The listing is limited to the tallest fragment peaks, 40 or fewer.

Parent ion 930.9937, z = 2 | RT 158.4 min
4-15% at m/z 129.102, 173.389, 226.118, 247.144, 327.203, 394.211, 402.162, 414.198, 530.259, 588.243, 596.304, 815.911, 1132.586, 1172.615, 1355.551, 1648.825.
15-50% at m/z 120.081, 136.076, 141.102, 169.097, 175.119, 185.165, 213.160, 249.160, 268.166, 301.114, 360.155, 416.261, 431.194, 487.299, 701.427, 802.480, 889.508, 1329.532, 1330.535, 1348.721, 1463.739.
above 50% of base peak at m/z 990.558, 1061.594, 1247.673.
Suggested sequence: VLGGADTWATSTTLAGALR
Est. probability: 0.99
Modifications: none
Monoisotopic mass: 1859.9741 Da
Precursor error: -0.7 ppm
Matched intensity: 59%
Bond coverage: 13 of 18
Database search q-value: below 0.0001
Residues the ladder does not order: V1-L2, T13-L14, G16-L18
Peak identities:
* 175.119 = y1+
* 185.165 = a2+
* 213.160 = b2+
* 301.114 = int(GGAD)
* 327.203 = b4+
* 416.261 = y4+
* 487.299 = y5+
* 596.304 = b7-H2O+
* 701.427 = y7+
* 802.480 = y8+
* 815.911 = y17-H2O++
* 889.508 = y9+
* 990.558 = y10+
* 1061.594 = y11+
* 1247.673 = y12+
* 1348.721 = y13+
* 1463.739 = y14+
* 1648.825 = y17+

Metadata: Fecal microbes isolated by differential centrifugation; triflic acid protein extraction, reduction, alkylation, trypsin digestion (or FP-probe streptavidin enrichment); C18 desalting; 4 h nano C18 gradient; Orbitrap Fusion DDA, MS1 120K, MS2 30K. Experimental condition: organism: human gut microbiota; material: fecal microbes (stool). The proteins were cleaved with trypsin. These are HCD spectra acquired on Orbitrap Fusion.